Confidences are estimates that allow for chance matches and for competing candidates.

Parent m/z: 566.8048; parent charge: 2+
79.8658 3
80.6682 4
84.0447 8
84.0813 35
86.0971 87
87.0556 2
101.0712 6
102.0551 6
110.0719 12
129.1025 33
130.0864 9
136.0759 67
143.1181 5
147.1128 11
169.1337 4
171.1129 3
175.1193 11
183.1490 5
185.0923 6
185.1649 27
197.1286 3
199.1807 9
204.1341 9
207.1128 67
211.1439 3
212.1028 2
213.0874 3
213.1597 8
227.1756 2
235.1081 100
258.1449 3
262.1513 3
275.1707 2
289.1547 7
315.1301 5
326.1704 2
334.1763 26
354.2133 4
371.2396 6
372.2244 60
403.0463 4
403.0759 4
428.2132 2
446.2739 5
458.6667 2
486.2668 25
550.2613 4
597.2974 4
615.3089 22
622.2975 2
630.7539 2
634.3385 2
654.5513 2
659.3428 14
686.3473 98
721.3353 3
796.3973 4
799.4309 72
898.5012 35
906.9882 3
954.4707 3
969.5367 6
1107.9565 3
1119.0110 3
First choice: YAVIAENPAGK
Estimated confidence: confident, 99%
Monoisotopic mass: 1131.5924 Da
Intensity explained: 85%
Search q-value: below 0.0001
Precursor neutral mass: 1131.595 Da
Order not shown by the fragments: none
Annotation: 147.1128: y1; 204.1341: y2; 275.1707: y3; 372.2244: y4; 486.2668: y5; 615.3089: y6; 686.3473: y7; 799.4309: y8; 898.5012: y9; 969.5367: y10; 235.1081: b2; 334.1763: b3; 129.1025: y1-H2O; 130.0864: y1-NH3; 258.1449: y3-NH3; 354.2133: y4-H2O; 597.2974: y6-H2O; 207.1128: a2; 143.1181: int(AV-CO); 171.1129: int(AV); 185.1649: int(VI-CO); 212.1028: int(NP); 213.1597: int(VI); 315.1301: int(AEN); 428.2132: int(IAEN); 84.0447: imm. E-H2O; 84.0813: imm. K-NH3; 86.0971: imm. L/I; 87.0556: imm. N; 102.0551: imm. E; 136.0759: imm. Y

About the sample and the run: The specimen is from Schistosoma mansoni. Experimental condition: material: esophageal fragment; time: adult, 45 days after mouse infection. Peptides were generated by digestion with trypsin.